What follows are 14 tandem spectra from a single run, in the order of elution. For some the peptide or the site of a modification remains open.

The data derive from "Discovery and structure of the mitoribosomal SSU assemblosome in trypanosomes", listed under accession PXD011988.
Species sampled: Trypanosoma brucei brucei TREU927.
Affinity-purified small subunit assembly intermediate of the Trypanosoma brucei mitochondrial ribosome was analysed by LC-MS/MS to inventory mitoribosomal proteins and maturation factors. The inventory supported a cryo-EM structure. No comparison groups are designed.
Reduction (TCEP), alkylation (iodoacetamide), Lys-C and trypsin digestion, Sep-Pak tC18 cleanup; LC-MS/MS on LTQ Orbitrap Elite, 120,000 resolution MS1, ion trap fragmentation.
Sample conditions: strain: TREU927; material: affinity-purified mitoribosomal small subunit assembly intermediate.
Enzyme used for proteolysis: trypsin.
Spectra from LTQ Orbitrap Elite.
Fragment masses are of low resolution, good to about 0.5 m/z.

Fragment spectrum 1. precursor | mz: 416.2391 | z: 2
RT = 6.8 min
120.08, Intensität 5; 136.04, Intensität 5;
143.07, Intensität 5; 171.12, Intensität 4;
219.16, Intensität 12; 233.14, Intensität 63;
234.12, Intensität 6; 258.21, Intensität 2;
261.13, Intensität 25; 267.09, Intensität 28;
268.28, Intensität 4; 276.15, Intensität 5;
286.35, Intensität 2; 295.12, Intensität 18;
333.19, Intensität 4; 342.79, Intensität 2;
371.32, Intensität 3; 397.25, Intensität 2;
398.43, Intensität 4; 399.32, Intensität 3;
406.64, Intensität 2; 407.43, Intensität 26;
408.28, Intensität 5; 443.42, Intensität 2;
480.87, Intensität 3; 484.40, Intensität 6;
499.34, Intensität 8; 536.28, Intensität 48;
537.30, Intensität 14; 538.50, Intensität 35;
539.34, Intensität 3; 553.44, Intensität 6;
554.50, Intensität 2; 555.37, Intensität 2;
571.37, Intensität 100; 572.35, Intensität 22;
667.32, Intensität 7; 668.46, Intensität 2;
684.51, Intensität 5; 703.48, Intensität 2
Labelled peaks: {"571.37": "y5", "233.14": "a2", "267.09": "y2-NH3", "407.43": "precursor-H2O(2+)", "261.13": "b2", "572.35": "y5 M+1", "553.44": "y5-H2O", "484.40": "y4", "684.51": "y6", "371.32": "y3", "443.42": "b4-H2O"}
Candidate: FISISHK [0.90]
Modified residues: none
Mass error: -1.7 ppm
Neutral mass: 830.464 Da

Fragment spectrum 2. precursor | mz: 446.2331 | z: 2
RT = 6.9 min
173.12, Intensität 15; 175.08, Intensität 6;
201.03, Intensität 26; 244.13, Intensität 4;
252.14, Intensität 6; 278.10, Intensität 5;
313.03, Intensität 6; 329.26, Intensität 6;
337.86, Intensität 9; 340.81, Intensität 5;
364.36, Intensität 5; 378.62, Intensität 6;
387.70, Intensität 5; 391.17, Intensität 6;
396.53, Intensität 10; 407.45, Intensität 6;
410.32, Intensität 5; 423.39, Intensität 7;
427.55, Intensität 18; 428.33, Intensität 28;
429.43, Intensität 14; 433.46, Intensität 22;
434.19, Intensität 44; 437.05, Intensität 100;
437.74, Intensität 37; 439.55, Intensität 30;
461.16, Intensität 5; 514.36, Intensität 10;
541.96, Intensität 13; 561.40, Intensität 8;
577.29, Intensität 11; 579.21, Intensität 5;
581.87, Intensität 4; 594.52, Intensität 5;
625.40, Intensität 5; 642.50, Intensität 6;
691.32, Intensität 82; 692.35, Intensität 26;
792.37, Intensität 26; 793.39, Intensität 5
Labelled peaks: {"437.05": "precursor-H2O(2+)", "691.32": "y6", "201.03": "b2", "792.37": "y7", "692.35": "y6 M+1", "173.12": "a2", "577.29": "y5", "391.17": "y3", "793.39": "y7 M+1", "278.10": "y2"}
Candidate: VTNEGLMK [0.75]
Neutral mass: 890.452 Da

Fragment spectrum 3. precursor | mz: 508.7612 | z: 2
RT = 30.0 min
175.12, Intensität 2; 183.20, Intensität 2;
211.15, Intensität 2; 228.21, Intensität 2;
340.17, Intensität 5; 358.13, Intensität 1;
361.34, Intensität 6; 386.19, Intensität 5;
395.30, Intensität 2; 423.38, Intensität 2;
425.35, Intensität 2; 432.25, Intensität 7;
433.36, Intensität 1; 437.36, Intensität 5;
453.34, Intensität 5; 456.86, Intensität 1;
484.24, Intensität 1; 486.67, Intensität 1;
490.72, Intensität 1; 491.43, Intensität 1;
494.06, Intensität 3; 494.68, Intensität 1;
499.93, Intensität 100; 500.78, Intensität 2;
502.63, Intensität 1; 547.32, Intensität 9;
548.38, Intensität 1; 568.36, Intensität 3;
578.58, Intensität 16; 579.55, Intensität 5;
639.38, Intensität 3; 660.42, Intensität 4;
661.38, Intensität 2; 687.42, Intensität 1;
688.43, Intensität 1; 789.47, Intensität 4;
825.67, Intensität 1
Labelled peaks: {"499.93": "precursor-H2O(2+)", "547.32": "y4", "432.25": "y3", "361.34": "y2", "340.17": "b3-NH3", "453.34": "b4-NH3", "789.47": "y6", "660.42": "y5", "568.36": "b5-NH3", "639.38": "b6-NH3", "175.12": "y1", "395.30": "y6(2+)", "228.21": "b2", "661.38": "y5 M+1", "548.38": "y4 M+1", "433.36": "y3 M+1"}
Candidate: QVELDAWR [0.95]
Modified residues: none
Mass error: -0.8 ppm
Neutral mass: 1015.508 Da

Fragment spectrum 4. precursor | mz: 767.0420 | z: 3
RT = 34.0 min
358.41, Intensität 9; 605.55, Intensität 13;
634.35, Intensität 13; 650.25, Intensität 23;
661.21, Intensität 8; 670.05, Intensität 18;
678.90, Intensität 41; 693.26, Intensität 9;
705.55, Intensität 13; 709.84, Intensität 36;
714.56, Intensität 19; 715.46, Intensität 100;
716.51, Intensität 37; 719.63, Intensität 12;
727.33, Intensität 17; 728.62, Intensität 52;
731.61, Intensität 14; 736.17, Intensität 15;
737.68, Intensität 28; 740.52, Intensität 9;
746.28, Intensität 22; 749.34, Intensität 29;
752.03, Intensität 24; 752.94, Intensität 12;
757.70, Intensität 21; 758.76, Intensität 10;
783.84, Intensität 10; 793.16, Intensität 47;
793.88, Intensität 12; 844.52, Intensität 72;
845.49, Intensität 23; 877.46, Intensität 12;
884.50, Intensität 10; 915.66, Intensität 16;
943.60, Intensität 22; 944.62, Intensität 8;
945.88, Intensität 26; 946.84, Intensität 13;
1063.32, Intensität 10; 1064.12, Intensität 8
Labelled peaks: none made
Candidate: unknown
Neutral mass: 2298.104 Da

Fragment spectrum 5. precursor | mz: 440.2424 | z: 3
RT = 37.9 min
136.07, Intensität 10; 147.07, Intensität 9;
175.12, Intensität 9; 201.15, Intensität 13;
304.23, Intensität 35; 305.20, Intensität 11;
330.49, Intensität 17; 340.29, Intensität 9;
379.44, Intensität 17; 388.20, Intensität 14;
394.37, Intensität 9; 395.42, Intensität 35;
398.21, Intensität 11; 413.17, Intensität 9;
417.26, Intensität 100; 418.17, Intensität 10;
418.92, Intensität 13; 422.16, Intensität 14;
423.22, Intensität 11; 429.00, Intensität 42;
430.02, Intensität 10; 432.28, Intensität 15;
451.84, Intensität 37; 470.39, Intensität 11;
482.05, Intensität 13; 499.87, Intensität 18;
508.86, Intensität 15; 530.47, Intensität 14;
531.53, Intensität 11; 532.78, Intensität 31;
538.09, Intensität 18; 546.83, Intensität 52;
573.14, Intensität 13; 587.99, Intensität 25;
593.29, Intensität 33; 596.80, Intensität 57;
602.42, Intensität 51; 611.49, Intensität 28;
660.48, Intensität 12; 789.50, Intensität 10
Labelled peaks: {"417.26": "y3", "451.84": "b7(2+)", "304.23": "y2", "395.42": "b6(2+)", "330.49": "y5(2+)", "388.20": "y6(2+)", "530.47": "y4", "573.14": "b9(2+) or y9-H2O(2+)", "660.48": "b5", "398.21": "b3", "418.17": "y3 M+1", "789.50": "b6", "175.12": "y1"}
Candidate: RQLFDELIER [0.95]
Modified residues: none
Mass error: +1.0 ppm
Neutral mass: 1317.705 Da

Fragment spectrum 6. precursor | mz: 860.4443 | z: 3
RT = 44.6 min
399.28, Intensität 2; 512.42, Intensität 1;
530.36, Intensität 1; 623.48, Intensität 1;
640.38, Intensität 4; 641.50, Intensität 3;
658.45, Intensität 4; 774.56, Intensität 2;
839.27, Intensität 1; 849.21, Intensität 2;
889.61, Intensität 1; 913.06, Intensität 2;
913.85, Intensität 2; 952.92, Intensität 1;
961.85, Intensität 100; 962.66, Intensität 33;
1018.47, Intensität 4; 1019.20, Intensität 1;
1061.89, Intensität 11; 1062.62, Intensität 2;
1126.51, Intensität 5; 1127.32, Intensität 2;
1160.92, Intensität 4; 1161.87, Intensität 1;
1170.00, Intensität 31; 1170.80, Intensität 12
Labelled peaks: none made
Candidate: no peptide assigned
Neutral mass: 2578.311 Da

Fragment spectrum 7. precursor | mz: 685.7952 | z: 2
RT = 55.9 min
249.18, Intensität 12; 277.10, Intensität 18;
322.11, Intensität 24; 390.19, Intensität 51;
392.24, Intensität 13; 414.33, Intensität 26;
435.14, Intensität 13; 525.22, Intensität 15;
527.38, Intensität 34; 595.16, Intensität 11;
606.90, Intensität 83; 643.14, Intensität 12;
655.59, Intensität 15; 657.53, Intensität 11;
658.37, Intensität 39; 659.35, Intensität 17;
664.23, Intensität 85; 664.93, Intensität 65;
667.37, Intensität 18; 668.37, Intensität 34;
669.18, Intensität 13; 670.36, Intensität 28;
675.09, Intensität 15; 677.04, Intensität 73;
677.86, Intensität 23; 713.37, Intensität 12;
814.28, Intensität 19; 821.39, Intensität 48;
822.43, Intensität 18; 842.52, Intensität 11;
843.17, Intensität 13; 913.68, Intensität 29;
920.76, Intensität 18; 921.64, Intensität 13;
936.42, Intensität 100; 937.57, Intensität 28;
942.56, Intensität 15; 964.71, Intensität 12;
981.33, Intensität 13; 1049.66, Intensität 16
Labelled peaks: none made
Candidate: unassigned
Neutral mass: 1369.576 Da

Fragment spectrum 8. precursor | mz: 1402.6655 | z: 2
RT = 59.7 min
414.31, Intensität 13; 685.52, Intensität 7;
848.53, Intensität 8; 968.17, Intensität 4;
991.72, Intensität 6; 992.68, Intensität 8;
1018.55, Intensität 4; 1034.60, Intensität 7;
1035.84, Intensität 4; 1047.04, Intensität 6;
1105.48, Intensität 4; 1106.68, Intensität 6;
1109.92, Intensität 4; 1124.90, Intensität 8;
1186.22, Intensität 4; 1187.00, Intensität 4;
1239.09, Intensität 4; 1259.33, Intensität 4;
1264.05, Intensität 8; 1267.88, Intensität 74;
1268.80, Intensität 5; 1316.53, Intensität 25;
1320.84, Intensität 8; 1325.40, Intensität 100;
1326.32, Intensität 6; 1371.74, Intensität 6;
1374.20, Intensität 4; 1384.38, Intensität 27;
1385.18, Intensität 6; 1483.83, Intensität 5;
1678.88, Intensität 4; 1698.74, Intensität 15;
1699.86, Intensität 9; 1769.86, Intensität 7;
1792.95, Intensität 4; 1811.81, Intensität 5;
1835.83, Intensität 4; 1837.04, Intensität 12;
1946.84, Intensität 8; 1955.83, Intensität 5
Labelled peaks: none made
Candidate: unidentified
Neutral mass: 2803.316 Da

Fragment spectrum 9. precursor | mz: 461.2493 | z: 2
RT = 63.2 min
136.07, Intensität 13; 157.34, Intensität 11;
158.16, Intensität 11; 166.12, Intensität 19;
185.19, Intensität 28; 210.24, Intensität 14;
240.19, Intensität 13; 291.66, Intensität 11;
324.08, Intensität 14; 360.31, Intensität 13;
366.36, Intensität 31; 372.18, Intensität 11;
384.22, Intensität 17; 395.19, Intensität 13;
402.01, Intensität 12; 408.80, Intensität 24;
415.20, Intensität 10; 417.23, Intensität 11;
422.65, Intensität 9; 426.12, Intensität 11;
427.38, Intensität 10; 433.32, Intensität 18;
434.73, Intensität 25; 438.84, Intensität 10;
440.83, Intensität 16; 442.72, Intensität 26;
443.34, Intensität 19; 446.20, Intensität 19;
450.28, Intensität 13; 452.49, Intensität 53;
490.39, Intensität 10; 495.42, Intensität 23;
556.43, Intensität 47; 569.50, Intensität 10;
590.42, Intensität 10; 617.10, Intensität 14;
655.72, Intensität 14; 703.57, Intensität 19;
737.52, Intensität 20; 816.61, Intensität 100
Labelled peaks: {"816.61": "b7", "452.49": "precursor-H2O(2+)", "556.43": "b5", "366.36": "y3", "185.19": "b2", "495.42": "y4", "737.52": "y6", "703.57": "b6", "157.34": "a2", "427.38": "b4"}
Candidate: ALLEEFIS [0.75]
Neutral mass: 920.484 Da

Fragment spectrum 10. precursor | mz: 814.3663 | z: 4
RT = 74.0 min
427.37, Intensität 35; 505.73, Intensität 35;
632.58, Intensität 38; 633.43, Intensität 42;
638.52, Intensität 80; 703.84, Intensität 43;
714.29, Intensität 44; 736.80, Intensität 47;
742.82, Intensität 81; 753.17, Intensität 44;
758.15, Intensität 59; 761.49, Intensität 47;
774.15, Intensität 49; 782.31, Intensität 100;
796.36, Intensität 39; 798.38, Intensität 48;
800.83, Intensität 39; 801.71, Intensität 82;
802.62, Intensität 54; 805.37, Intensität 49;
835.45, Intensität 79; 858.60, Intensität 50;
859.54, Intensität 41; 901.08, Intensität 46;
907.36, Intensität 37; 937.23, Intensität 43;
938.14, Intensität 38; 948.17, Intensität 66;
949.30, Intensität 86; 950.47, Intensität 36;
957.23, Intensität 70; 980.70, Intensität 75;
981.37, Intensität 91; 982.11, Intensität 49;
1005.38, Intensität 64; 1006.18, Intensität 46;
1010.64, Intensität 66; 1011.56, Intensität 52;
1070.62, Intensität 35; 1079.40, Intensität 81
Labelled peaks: none made
Candidate: not identified
Neutral mass: 3253.436 Da

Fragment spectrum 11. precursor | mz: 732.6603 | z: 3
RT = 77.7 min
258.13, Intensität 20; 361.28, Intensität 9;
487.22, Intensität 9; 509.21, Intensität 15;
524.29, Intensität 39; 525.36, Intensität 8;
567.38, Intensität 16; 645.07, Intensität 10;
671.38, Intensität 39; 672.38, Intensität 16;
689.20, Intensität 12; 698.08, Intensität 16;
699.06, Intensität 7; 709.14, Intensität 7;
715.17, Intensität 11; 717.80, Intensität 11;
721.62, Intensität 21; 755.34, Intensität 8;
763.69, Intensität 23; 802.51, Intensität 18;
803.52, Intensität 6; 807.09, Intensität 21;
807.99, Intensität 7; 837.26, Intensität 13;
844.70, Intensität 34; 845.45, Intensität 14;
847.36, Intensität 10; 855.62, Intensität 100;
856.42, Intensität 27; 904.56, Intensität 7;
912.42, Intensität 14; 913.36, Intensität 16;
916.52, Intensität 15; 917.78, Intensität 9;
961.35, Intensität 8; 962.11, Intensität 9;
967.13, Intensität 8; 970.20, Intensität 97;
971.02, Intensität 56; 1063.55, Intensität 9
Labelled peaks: none made
Candidate: none found
Neutral mass: 2194.959 Da

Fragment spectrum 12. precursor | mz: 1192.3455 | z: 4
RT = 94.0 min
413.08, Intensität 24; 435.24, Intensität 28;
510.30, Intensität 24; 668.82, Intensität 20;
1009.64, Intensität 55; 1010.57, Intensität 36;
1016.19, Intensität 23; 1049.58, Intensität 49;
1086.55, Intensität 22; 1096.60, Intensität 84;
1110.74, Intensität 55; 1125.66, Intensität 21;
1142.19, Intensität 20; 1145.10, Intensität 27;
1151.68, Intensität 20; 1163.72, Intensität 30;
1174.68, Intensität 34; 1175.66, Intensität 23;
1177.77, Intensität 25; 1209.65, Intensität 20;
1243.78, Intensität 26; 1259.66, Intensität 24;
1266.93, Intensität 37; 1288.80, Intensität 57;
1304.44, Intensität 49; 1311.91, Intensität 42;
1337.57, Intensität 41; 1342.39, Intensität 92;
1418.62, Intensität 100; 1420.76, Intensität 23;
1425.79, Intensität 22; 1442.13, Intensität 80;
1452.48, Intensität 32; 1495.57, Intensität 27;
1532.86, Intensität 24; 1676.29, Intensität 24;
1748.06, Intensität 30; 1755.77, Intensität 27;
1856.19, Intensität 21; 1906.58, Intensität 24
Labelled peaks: none made
Candidate: not identified
Neutral mass: 4765.353 Da

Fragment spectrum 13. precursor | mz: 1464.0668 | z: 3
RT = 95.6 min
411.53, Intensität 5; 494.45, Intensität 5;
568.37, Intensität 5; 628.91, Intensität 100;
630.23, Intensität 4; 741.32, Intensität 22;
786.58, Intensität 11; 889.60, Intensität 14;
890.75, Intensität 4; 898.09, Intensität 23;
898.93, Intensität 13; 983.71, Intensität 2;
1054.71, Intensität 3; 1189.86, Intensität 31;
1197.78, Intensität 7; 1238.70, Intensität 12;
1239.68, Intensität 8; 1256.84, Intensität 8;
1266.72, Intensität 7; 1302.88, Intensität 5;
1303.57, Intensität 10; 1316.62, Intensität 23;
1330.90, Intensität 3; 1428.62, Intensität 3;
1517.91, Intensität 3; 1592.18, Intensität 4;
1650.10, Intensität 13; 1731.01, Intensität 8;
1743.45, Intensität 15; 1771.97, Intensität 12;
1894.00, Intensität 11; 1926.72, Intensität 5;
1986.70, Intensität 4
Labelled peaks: {"628.91": "y12(2+)", "1189.86": "b12", "898.09": "y16(2+)", "1316.62": "b36(3+)", "889.60": "y9", "1650.10": "y29(2+)", "1238.70": "y12-H2O", "1239.68": "y12-H2O M+1", "1256.84": "y12", "890.75": "y9 M+1", "1517.91": "b15"}
Candidate: [-17.0265]-QALLSSLEGPLPC[+57.0215]PAAEDESLYRDYLFDPNRIFGAGGLVR [0.60]
Neutral mass: 4389.179 Da

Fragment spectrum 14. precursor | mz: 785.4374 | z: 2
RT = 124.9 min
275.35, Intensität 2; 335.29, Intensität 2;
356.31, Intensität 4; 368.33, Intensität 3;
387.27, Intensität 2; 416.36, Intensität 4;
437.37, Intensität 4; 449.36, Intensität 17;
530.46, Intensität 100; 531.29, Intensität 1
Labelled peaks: none made
Candidate: not identified
Neutral mass: 1568.860 Da